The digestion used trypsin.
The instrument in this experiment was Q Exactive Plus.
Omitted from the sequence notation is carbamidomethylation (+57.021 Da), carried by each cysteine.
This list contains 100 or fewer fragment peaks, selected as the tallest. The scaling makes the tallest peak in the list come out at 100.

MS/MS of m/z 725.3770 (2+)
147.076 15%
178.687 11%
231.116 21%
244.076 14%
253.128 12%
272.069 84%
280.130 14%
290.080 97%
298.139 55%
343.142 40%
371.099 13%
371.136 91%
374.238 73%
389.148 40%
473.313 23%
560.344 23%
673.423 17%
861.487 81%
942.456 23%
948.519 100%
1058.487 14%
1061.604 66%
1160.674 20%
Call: ECVLSGMLSVGGLK
Estimated confidence: 99%
PTMs: only the fixed ones; Calculated mass: 1448.7367 Da; Explained intensity: 77%; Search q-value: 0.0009; Observed mass: 1448.739 Da; Order not shown by the fragments: E1-C2, G6-M7, G11-K14
Marked peaks:
272.07 → b2-H2O
290.08 → b2
371.14 → b3-H2O
374.24 → y4
389.15 → b3
473.31 → y5
560.34 → y6
673.42 → y7
861.49 → y9
948.52 → y10
1058.49 → b10-H2O
1061.60 → y11
1160.67 → y12